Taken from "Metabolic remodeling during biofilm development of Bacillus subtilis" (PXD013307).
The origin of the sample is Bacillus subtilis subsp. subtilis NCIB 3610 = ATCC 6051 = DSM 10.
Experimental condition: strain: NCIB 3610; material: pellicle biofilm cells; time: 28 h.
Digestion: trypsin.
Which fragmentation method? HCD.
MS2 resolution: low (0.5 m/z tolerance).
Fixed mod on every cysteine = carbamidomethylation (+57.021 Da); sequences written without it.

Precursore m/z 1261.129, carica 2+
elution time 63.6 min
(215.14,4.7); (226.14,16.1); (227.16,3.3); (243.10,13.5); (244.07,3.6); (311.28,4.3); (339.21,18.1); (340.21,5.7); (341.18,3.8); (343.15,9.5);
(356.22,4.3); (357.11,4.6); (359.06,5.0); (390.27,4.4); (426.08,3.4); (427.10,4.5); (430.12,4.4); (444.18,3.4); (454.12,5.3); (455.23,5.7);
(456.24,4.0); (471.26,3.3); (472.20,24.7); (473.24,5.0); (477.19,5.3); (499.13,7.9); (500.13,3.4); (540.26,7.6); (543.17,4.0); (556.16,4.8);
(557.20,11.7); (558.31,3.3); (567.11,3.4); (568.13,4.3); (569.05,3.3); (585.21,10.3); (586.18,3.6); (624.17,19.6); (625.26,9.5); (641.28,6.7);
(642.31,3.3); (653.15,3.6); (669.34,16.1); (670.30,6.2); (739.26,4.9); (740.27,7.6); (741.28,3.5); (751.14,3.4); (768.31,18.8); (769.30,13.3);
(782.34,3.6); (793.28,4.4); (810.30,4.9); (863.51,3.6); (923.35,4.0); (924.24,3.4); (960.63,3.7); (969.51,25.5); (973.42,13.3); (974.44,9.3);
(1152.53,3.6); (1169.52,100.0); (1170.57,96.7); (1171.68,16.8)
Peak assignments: 390.27 [y3] | 477.19 [y4] | 624.17 [y5] | 739.26 [y6] | 973.42 [y8] | 1169.52 [y10] | 243.10 [b2] | 357.11 [b3] | 472.20 [b4] | 585.21 [b5] | 810.30 [b7] | 923.35 [b8] | 1152.53 [y10-NH3] | 339.21 [b3-H2O] | 454.12 [b4-H2O] | 455.23 [b4-NH3] | 568.13 [b5-NH3] | 793.28 [b7-NH3] | 215.14 [a2] | 444.18 [a4] | 557.20 [a5] | 782.34 [a7] | 473.24 [b4 isotope] | 586.18 [b5 isotope] | 625.26 [y5 isotope] | 974.44 [y8 isotope]
Top candidate: LENDLPQLCGLVPVSFDFSTNR
Chance of being right: 99%
Modified residues: only the fixed ones | Formula: C111H173N29O36S | Calculated monoisotopic mass: 2520.2319 Da | Explained intensity: 47% | Backbone bonds with an ion: 12 of 21 | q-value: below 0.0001 | Protein match: Fructosamine kinase FrlD (frlD, O32153) | Protein's organism: Bacillus subtilis